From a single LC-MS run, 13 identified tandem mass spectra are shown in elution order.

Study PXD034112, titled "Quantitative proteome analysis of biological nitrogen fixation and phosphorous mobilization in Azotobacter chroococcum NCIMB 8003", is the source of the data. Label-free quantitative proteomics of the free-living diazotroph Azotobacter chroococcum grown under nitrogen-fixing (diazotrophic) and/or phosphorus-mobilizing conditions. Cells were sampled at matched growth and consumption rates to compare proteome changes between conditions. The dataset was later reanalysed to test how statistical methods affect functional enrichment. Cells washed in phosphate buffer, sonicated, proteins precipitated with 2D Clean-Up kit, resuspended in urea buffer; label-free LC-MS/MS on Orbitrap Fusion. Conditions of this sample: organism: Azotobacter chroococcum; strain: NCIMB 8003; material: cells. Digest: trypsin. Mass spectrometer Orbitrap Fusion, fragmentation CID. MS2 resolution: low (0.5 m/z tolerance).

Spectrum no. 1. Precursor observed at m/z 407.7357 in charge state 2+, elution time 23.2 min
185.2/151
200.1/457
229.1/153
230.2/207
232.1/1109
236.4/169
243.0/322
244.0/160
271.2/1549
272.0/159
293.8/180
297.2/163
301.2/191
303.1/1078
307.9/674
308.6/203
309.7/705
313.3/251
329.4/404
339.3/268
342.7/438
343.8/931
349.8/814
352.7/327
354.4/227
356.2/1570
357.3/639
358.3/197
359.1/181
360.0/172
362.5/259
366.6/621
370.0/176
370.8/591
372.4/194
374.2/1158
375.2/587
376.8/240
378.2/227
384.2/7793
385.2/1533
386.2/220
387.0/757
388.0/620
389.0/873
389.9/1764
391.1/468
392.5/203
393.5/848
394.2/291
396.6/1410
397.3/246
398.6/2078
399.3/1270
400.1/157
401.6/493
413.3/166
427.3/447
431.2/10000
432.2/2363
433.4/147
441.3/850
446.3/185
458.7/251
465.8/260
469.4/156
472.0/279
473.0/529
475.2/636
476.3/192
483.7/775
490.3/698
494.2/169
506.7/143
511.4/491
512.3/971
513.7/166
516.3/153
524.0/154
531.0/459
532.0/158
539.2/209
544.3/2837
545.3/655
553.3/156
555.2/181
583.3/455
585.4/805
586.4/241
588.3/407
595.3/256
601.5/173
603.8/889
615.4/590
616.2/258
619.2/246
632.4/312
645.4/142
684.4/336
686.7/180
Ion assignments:
ion	m/z
y2 +GR	232.1
y3 +A	303.1
y4 +A	374.2
y5 +G	431.2
y6 +L	544.3
y7 +A	615.4
y8(2+) +A	343.8
b3 +AGA	200.1
b4 +A	271.2
b5 +L	384.2
b6 +G	441.3
b7 +A	512.3
b8 +A	583.3
y4-H2O	356.2
p-H2O(2+)	398.6
b5 isotope	385.2
y5 isotope	432.2
y6 isotope	545.3
Shortlist:
1. AGAALGAAGR (prob. 0.99)

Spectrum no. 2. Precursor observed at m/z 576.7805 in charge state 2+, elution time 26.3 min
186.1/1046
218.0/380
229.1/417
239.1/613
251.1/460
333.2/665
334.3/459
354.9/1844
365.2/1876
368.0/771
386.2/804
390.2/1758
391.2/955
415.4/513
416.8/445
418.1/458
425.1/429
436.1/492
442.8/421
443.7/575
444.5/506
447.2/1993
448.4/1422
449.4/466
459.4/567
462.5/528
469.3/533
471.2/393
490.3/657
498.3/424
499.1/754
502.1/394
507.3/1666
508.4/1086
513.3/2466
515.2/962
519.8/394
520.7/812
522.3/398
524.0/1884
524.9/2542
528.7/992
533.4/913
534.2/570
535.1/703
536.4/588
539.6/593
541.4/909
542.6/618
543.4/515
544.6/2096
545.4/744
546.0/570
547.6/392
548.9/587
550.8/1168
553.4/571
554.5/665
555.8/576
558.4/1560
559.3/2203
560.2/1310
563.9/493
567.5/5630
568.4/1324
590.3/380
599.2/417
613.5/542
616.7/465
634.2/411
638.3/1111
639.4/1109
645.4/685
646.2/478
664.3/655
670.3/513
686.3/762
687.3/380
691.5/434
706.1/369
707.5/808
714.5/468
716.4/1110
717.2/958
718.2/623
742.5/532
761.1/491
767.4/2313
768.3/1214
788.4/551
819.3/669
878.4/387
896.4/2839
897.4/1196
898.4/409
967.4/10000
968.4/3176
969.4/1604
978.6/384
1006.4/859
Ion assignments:
ion	m/z
y3 +SMK	365.2
y5 +AA	507.3
y6 +M	638.3
y7 +E	767.4
y8 +E	896.4
y9 +A	967.4
b2 +GK	186.1
b4 +AE	386.2
b5 +E	515.2
b8 +MAA	788.4
b10 +SM	1006.4
y8-H2O	878.4
b3-H2O	239.1
b5-NH3	498.3
a3	229.1
p-H2O(2+)	567.5
y7 isotope	768.3
y8 isotope	897.4
y9 isotope	968.4
Shortlist:
1. GKAEEMAASMK (prob. 0.99)

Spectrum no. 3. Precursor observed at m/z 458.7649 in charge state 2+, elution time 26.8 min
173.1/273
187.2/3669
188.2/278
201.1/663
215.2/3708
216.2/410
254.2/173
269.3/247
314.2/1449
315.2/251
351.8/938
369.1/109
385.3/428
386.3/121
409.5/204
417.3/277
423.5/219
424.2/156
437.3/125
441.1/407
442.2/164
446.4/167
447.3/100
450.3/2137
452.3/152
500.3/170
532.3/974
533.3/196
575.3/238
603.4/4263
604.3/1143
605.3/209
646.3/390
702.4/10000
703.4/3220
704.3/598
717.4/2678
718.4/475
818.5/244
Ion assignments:
ion	m/z
y4	417.3
y5 +D	532.3
y6 +A	603.4
y7 +V	702.4
y7(2+)	351.8
b2 +TL	215.2
b3 +V	314.2
b4 +A	385.3
y2-NH3	201.1
a2	187.2
b4 isotope	386.3
y5 isotope	533.3
y6 isotope	604.3
y7 isotope	703.4
Shortlist:
1. TLVADAQAK (prob. 0.99)

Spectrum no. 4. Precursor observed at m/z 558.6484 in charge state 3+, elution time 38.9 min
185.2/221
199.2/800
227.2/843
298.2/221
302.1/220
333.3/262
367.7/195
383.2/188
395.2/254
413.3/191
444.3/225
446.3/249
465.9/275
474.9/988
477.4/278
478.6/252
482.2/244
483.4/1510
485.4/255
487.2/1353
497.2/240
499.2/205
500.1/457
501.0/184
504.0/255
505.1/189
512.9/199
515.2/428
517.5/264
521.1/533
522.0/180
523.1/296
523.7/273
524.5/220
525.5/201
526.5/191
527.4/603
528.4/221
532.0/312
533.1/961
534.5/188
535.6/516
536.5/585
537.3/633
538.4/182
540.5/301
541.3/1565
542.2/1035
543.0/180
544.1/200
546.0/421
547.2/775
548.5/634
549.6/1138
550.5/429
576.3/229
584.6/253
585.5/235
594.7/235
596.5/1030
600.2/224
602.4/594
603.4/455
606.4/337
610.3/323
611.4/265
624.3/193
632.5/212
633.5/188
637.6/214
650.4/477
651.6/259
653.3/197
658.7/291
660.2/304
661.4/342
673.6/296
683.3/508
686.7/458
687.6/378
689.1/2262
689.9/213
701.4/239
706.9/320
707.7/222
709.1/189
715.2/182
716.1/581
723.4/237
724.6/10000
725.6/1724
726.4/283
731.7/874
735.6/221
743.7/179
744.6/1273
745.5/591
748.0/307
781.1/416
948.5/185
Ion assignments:
ion	m/z
y5	610.3
y6 +I	723.4
y9(2+) +GPA	474.9
y11(2+) +QD	596.5
y13(2+) +GQ	689.1
y14(2+) +A	724.6
b2 +LL	227.2
b3 +A	298.2
b11(2+)	533.1
a2	199.2
b5 or y14(3+)	483.4
Shortlist:
1. LLAGQQDGPAIQVHAR (prob. 0.99)

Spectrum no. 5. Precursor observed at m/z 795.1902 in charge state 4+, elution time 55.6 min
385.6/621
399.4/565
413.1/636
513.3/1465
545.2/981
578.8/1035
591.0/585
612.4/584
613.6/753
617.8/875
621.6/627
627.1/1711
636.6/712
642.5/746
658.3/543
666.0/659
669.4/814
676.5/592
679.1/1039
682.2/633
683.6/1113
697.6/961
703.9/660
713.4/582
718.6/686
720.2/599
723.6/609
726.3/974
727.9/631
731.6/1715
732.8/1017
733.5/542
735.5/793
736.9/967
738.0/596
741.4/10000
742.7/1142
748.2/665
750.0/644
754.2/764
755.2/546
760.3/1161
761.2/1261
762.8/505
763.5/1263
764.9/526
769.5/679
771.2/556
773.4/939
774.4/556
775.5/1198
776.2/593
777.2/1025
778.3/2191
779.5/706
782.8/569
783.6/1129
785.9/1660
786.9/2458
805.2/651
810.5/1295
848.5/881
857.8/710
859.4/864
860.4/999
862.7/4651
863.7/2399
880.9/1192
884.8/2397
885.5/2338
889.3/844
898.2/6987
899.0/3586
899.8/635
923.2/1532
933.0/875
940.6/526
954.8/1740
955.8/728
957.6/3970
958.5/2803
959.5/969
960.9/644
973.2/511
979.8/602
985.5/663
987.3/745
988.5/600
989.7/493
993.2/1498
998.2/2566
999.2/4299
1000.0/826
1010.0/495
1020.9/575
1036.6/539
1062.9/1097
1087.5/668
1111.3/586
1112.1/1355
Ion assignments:
ion	m/z
y16(2+)	862.7
y17(2+) +A	898.2
y19(2+) +SI	998.2
y20(2+) +E	1062.9
y21(2+) +P	1111.3
y21(3+)	741.4
b4	413.1
b6 +KA	612.4
b8 +PT	810.5
b9 +F	957.6
y18(2+) or b27(3+)	954.8
b9 isotope	958.5
Shortlist:
1. AIDIKAPTFPESIADGTVATWHKKPGEAVK (prob. 0.99)

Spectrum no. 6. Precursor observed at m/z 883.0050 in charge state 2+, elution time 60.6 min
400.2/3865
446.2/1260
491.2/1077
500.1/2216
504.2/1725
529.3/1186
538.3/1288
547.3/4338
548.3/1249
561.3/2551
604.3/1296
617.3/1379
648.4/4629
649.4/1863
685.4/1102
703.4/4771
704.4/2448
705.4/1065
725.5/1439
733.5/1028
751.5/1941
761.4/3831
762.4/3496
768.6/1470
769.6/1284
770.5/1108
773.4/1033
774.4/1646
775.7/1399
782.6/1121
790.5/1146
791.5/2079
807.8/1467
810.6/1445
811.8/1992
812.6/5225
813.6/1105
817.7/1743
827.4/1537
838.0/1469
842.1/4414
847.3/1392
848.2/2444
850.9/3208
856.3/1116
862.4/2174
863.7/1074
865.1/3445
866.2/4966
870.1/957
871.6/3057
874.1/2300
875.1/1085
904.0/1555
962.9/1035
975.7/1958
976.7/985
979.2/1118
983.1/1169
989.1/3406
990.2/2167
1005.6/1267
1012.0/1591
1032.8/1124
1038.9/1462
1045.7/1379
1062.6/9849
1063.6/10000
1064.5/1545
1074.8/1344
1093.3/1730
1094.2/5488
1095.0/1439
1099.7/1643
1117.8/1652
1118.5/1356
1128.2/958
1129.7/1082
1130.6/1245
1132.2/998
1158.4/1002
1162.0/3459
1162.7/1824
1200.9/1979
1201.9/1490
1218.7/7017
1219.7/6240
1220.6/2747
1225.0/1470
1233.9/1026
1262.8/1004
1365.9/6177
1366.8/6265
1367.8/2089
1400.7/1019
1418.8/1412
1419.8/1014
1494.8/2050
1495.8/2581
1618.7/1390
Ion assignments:
ion	m/z
y4	446.2
y6 +TT	648.4
y7 +L	761.4
y9 +TI	975.7
y10 +S	1062.6
y12 +GV	1218.7
y13 +F	1365.9
y14 +E	1494.8
b4	400.2
b6 +FG	604.3
b7 +V	703.4
b8 +S	790.5
b11 +TIL	1117.8
b14 +TTV	1418.8
b7-H2O	685.4
b8-NH3	773.4
b11-H2O	1099.7
b5-H2O or y5-H2O	529.3
y5 or b5	547.3
p-H2O(2+)	874.1
y6 isotope	649.4
b7 isotope	704.4
y9 isotope	976.7
y12 isotope	1219.7
y13 isotope	1366.8
b14 isotope	1419.8
Shortlist:
1. AAKEFGVSTILTTVAEK (prob. 0.99)

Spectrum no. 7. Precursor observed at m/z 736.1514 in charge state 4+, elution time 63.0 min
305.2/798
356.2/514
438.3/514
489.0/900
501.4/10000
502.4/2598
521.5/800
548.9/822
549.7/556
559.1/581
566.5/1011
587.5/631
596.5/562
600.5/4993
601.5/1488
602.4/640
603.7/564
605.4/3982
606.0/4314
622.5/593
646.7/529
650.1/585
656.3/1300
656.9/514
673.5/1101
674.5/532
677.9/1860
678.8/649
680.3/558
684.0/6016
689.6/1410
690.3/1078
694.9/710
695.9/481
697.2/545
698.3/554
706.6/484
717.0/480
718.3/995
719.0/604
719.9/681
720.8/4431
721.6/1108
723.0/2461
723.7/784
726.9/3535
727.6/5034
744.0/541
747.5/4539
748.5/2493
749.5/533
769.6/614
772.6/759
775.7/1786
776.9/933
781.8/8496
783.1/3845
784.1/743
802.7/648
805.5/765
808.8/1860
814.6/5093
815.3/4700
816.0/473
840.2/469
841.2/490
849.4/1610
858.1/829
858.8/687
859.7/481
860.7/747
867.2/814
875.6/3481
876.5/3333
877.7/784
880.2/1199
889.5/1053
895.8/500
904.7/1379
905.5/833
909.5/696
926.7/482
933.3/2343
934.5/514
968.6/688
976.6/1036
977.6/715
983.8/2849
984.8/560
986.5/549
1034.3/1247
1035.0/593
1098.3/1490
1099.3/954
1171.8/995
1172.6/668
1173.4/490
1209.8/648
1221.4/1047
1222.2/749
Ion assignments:
ion	m/z
y3 +SAK	305.2
y5 +PV	501.4
y6 +V	600.5
y7 +F	747.5
y8 +Q	875.6
y8(2+)	438.3
y9 +T	976.6
y9(2+)	489.0
y13(2+)	689.6
b10(2+)	548.9
b11 +I	1209.8
b11(2+)	605.4
b14(2+) +PEE	783.1
b16(2+) +WG	904.7
b17(2+) +G	933.3
b18(2+) +T	983.8
b18(3+)	656.3
b19(2+) +T	1034.3
b20(2+) +Q	1098.3
b21(2+) +F	1171.8
b21(3+)	781.8
b22(2+) +V	1221.4
b22(3+)	814.6
b24(3+) +PV	880.2
y16-H2O(2+)	858.1
y16(2+) or b15-H2O(2+)	867.2
y5 isotope	502.4
y6 isotope	601.5
y7 isotope	748.5
y9 isotope	977.6
Shortlist:
1. IKNDLAARDVIPEEWGGTTQFVPVSAK (prob. 0.99)

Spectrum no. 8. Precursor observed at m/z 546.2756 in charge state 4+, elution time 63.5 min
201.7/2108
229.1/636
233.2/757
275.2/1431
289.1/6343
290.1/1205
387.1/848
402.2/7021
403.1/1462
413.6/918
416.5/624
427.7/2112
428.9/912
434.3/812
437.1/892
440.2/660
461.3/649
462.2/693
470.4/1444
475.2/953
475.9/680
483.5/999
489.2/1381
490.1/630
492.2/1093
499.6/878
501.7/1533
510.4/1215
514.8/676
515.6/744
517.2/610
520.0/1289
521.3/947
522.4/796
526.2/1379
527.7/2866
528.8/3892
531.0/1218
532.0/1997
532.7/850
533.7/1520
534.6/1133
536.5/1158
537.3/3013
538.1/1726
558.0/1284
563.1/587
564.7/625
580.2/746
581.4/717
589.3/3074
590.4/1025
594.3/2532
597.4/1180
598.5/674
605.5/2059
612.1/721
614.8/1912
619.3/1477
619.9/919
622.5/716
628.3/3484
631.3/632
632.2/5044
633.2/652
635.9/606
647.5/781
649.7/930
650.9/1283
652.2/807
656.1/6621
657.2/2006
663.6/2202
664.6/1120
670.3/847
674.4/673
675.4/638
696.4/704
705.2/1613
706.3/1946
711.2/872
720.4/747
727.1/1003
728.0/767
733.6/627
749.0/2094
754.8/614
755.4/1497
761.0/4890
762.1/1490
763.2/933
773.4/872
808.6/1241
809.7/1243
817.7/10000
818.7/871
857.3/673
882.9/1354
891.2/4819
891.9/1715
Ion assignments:
ion	m/z
y3 +GGR	289.1
y4 +I	402.2
y10(2+)	605.5
y11(2+) +T	656.1
y13(2+) +SV	749.0
b5	589.3
b13(2+)	761.0
b14(2+) +L	817.7
b15(2+) +F	891.2
b16(3+) +I	632.2
b7 or y7-H2O	773.4
y4 isotope	403.1
b5 isotope	590.4
Shortlist:
1. RSDDDPSVTDRFELFIGGR (prob. 0.99)

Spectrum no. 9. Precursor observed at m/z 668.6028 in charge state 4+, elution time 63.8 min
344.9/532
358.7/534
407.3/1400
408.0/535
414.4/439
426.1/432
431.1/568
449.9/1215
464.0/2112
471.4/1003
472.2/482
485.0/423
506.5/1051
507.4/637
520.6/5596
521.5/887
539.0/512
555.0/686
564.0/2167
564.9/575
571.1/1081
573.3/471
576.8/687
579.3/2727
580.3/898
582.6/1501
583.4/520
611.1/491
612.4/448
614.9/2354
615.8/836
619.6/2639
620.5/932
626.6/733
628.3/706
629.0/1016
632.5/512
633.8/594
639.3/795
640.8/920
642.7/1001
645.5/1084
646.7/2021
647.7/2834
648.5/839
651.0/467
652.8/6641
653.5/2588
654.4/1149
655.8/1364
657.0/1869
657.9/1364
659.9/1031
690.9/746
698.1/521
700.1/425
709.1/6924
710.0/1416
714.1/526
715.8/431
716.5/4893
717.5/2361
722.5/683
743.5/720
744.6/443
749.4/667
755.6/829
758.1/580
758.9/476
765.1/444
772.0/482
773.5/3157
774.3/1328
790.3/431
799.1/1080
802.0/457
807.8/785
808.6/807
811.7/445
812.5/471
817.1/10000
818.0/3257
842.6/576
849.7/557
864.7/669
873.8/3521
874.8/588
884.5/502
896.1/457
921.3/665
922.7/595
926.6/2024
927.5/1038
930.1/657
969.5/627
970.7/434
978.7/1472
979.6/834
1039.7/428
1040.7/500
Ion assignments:
ion	m/z
y7(2+)	471.4
y9(2+) +SE	579.3
y12(2+) +STA	709.1
y13(2+) +E	773.5
y14(2+) +S	817.1
y15(2+) +L	873.8
y17(2+) +PL	978.7
y17(3+)	652.8
b5	645.5
b6 +A	716.5
b7(2+) +P	407.3
b8 +L	926.6
b8(2+)	464.0
b9 +L	1039.7
b9(2+)	520.6
b10(2+) +S	564.0
b6 isotope	717.5
b8 isotope	927.5
Shortlist:
1. ERVFIAPLLSESTASENHESIWR (prob. 0.99)

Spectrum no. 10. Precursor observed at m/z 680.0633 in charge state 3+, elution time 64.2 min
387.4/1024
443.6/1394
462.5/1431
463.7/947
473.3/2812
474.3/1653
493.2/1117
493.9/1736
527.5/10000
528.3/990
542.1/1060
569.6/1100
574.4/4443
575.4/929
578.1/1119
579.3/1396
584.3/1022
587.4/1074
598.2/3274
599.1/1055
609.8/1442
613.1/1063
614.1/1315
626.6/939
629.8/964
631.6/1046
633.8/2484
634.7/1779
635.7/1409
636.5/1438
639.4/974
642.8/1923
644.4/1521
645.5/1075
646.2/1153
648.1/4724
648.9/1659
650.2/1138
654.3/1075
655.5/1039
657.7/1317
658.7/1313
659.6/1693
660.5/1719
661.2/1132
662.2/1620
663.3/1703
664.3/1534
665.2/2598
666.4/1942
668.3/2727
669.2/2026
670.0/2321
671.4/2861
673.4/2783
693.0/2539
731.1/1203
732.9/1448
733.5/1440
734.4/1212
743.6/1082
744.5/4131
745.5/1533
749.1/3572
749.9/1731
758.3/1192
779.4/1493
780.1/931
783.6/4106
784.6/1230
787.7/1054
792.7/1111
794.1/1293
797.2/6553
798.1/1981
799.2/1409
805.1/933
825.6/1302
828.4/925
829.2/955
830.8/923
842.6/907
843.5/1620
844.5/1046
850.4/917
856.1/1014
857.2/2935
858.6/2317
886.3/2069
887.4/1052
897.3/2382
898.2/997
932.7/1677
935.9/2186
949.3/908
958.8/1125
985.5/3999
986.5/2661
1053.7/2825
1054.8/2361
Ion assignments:
ion	m/z
y4	473.3
y5 +T	574.4
y6 +V	673.4
y7 +A	744.5
y8 +V	843.5
y10 +PL	1053.7
y10(2+)	527.5
y12(2+) +VV	626.6
b6	587.4
b10	985.5
b12(2+) +PL	598.2
b13(2+) +V	648.1
b15(2+) +AV	732.9
b16(2+) +T	783.6
b19(2+) +NLA	932.7
y5 isotope	575.4
y7 isotope	745.5
y8 isotope	844.5
b10 isotope	986.5
y10 isotope	1054.8
Shortlist:
1. KVAC(cam)GAAEVVPLVAVTNLAR (prob. 0.99)

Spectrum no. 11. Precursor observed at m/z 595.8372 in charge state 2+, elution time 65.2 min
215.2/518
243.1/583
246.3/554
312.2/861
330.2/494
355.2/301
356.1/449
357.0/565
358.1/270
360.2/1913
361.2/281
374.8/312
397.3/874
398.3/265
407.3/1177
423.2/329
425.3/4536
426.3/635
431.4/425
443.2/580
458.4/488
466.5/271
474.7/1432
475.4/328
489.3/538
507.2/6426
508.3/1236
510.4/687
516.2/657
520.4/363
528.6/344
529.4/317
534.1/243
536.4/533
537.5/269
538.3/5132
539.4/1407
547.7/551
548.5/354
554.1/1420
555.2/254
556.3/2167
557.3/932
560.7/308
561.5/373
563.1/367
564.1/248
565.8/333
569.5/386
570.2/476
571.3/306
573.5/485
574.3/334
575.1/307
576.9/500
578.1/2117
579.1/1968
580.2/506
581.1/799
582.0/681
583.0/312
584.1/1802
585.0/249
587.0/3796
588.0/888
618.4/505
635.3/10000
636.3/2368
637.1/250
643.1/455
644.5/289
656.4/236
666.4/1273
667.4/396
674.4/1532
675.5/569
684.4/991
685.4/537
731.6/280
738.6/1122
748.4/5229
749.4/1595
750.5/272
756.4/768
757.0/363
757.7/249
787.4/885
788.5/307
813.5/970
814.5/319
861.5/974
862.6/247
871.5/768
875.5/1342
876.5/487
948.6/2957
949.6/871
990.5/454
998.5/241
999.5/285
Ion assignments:
ion	m/z
y2 +AR	246.3
y3 +N	360.2
y4 +F	507.2
y5 +Q	635.3
y6 +L	748.4
y7 +L	861.5
y8 +S	948.6
y8(2+)	474.7
b2 +EL	243.1
b3 +S	330.2
b4 +L	443.2
b5 +L	556.3
b6 +Q	684.4
b3-H2O	312.2
b4-H2O	425.3
b5-H2O	538.3
b6-H2O	666.4
b7-H2O	813.5
a2	215.2
p-H2O(2+)	587.0
y3 isotope	361.2
b4-H2O isotope	426.3
y4 isotope	508.3
b5-H2O isotope	539.4
b5 isotope	557.3
y5 isotope	636.3
b6 isotope	685.4
y6 isotope	749.4
y7 isotope	862.6
y8 isotope	949.6
Shortlist:
1. ELSLLQFNAR (prob. 0.99)

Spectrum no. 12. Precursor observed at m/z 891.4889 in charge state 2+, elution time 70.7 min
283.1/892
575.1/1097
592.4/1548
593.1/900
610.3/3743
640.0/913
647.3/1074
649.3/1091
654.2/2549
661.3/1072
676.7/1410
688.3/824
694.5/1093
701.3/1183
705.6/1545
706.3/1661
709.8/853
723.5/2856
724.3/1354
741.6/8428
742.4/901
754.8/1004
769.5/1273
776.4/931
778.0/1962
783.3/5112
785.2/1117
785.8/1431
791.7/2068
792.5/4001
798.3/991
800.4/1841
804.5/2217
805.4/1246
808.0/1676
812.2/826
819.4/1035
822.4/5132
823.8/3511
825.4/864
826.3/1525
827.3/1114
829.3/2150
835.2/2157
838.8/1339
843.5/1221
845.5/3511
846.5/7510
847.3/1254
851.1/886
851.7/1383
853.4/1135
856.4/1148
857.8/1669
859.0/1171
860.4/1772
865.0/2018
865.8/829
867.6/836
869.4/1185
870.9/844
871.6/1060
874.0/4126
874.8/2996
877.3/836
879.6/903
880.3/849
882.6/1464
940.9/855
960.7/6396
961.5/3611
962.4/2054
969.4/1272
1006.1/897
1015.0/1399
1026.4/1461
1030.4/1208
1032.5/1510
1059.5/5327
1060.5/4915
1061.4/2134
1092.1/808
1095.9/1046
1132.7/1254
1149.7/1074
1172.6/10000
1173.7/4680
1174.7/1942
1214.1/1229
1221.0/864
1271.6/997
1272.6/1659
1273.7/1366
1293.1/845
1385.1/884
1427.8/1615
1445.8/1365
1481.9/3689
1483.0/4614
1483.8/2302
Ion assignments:
ion	m/z
y5	701.3
y7 +GS	845.5
y8 +D	960.7
y9 +V	1059.5
y10 +L	1172.6
y11 +V	1271.6
y13 +PL	1481.9
y13(2+)	741.6
b6	610.3
b7 +L	723.5
b8 +V	822.4
b3-H2O	283.1
b6-H2O	592.4
b7-H2O	705.6
b7-NH3	706.3
b8-H2O	804.5
b14-NH3	1427.8
p-H2O(2+)	882.6
b8-H2O isotope	805.4
y8 isotope	961.5
y10 isotope	1173.7
Shortlist:
1. AQTPLVLVDGSSYLYR (prob. 0.99)

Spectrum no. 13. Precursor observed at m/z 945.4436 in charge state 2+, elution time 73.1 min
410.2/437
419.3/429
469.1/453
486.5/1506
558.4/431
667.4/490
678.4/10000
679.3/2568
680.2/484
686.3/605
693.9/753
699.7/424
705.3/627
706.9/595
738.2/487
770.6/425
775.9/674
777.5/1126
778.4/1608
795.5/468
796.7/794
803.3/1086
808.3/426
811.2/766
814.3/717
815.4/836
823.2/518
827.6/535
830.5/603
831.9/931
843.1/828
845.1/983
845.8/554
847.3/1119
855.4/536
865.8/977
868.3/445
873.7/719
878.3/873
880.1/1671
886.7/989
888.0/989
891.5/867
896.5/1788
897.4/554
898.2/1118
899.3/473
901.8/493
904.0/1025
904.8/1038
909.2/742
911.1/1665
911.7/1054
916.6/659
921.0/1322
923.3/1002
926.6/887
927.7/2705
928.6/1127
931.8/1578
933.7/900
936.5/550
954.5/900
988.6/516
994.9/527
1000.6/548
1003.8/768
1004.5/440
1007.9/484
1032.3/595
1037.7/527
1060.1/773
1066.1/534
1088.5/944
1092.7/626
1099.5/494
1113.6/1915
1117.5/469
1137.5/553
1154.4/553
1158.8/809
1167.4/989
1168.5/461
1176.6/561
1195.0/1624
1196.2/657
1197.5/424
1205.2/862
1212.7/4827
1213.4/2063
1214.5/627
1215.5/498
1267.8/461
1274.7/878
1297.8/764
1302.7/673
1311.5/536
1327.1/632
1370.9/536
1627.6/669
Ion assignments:
ion	m/z
y6	678.4
y7 +V	777.5
y9 +NL	1004.5
y10 +Y	1167.4
y15(2+)	888.0
b8	1000.6
b9 +L	1113.6
b10 +V	1212.7
b6-H2O	705.3
b7-H2O	868.3
y6 isotope	679.3
y10 isotope	1168.5
Shortlist:
1. DYDETVYNLVPYGDAR (prob. 0.90)